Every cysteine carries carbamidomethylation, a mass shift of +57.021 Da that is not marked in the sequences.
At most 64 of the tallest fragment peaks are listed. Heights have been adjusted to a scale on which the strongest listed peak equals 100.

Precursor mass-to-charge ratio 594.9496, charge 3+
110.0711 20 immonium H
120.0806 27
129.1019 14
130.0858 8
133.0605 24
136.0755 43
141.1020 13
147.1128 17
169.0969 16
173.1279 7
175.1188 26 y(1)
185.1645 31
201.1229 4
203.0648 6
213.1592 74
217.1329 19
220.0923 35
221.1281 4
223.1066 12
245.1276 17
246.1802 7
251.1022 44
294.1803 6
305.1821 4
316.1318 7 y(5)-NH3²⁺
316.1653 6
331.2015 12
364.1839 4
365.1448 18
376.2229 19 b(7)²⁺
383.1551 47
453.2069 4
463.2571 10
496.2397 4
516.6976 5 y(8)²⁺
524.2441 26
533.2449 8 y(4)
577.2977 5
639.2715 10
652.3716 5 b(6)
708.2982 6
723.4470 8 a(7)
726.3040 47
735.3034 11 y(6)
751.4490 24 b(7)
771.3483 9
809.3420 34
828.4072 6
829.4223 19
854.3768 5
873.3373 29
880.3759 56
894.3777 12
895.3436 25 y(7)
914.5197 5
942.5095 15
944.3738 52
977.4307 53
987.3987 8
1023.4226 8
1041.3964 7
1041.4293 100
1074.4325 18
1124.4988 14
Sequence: EGRPVLVHCSDGWDR (confidence 90%)
Modifications: only the fixed ones
Precursor error: +0.1 ppm
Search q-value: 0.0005
Residues the ladder does not order: E1-L6, S10-D11, G12-D14

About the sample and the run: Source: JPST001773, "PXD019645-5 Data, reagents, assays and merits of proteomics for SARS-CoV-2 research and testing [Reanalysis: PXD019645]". The digest was prepared with trypsin. Instrument = Orbitrap Fusion Lumos.